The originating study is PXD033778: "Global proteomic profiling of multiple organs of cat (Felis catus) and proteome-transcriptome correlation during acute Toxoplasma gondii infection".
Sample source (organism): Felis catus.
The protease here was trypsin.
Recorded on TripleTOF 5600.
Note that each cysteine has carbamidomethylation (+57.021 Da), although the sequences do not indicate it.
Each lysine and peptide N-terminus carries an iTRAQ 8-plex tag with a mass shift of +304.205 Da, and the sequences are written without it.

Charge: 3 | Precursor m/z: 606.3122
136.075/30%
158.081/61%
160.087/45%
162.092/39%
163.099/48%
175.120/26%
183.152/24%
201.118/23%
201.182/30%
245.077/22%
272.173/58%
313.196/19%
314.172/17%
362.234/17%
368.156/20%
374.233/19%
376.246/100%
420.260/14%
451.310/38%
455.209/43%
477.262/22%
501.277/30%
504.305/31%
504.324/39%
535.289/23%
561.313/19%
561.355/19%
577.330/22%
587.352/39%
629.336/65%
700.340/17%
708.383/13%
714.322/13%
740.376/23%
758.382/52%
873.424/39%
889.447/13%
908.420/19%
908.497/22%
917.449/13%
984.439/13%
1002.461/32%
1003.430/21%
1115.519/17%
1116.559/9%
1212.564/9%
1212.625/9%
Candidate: AQTPLEDEGAQTPR, probability 0.99
PTMs: only the fixed ones | Monoisotopic mass: 1815.9270 Da | Precursor error: -6.7 ppm | Share of listed intensity explained: 37% | Backbone bonds with an ion: 10 of 13 | Source protein: RING-type E3 ubiquitin transferase (TRIM56, A0ABI7W8R6) | Taxon: Felis catus | Precursor neutral mass: 1815.915 Da
Annotation:
136.075/30% <unassigned>
158.081/61% <unassigned>
160.087/45% <unassigned>
162.092/39% <unassigned>
163.099/48% <unassigned>
175.120/26% <y1>
183.152/24% <unassigned>
201.118/23% <unassigned>
201.182/30% <unassigned>
245.077/22% <unassigned>
272.173/58% <y2>
313.196/19% <unassigned>
314.172/17% <unassigned>
362.234/17% <unassigned>
368.156/20% <unassigned>
374.233/19% <unassigned>
376.246/100% <b1>
420.260/14% <unassigned>
451.310/38% <unassigned>
455.209/43% <unassigned>
477.262/22% <unassigned>
501.277/30% <y4>
504.305/31% <b2>
504.324/39% <unassigned>
535.289/23% <unassigned>
561.313/19% <unassigned>
561.355/19% <unassigned>
577.330/22% <unassigned>
587.352/39% <b3-18>
629.336/65% <y6>
700.340/17% <unassigned>
708.383/13% <unassigned>
714.322/13% <unassigned>
740.376/23% <y7-18>
758.382/52% <y7>
873.424/39% <unassigned>
889.447/13% <unassigned>
908.420/19% <unassigned>
908.497/22% <unassigned>
917.449/13% <unassigned>
984.439/13% <y9-18>
1002.461/32% <y9>
1003.430/21% <unassigned>
1115.519/17% <y10>
1116.559/9% <unassigned>
1212.564/9% <y11>
1212.625/9% <unassigned>